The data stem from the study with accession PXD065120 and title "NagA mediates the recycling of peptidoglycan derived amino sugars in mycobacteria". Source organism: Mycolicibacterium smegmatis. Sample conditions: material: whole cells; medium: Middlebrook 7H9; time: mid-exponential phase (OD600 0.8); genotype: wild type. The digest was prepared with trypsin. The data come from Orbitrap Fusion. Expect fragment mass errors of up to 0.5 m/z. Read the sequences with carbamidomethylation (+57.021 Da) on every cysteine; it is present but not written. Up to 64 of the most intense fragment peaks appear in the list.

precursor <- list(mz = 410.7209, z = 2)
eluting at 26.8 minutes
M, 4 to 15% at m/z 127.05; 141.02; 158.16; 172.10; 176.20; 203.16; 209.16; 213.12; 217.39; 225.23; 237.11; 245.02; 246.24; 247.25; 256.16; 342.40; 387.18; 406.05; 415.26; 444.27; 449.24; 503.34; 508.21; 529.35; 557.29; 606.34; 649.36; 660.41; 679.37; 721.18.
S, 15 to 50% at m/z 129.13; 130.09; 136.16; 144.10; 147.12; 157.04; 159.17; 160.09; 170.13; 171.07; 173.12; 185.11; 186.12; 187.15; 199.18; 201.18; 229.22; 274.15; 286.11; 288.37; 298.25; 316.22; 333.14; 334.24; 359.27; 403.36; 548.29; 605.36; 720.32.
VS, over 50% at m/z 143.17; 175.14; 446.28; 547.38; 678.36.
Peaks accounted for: 143.17 (b2), 175.14 (y1), 256.16 (b3-H2O), 274.15 (b3), 359.27 (y3), 446.28 (y4), 529.35 (y5-H2O), 547.38 (y5), 548.29 (y5 iso1), 557.29 (b6-H2O), 660.41 (y6-H2O), 678.36 (y6), 679.37 (y6 iso1)
Assignment: AAMTSLAR
Probability: 99%
Chemical formula: C33H61N11O11S
Precursor mass error: -0.0 ppm
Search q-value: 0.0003
Residues the ladder does not order: L6-A7